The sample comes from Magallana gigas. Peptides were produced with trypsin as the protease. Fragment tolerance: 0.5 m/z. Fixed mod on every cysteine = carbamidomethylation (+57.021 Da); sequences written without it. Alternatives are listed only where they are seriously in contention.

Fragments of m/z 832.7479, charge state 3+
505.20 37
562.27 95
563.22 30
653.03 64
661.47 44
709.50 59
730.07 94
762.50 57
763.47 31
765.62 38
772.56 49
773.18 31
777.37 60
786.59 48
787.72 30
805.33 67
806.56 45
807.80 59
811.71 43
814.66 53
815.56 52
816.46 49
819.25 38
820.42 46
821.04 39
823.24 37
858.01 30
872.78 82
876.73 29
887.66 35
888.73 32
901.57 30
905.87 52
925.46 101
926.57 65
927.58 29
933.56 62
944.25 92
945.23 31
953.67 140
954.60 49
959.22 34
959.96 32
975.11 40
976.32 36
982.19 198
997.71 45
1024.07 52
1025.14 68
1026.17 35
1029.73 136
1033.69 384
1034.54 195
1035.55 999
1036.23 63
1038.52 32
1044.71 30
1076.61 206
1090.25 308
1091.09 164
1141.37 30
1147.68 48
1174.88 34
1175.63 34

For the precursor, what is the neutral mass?
Evaluating 3 × (m/z − 1.00728) gives 2495.222 Da.

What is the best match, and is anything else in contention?
1) FGIICMEDLIHEIYTVGPNFK, probability 0.99

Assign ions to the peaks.
y4+ (505.20) | y5+ (562.27) | y5+ M+1 (563.22) | y6+ (661.47) | b12++ (730.07) | y7+ (762.50) | y7+ M+1 (763.47) | y8+ (925.46) | y8+ M+1 (926.57) | y16++ (953.67) | y17++ (1033.69) | y9+ (1038.52) | y18++ (1090.25)

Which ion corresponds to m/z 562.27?
The peak at m/z 562.27 belongs to y5+, i.e. the last 5 residues (GPNFK), charge 1+.

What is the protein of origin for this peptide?
Large ribosomal subunit protein uL30 (A0A8W8NCD2), residues 179 to 199; it is shared, with other genes numbering 6.

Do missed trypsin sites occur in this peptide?
Zero missed sites.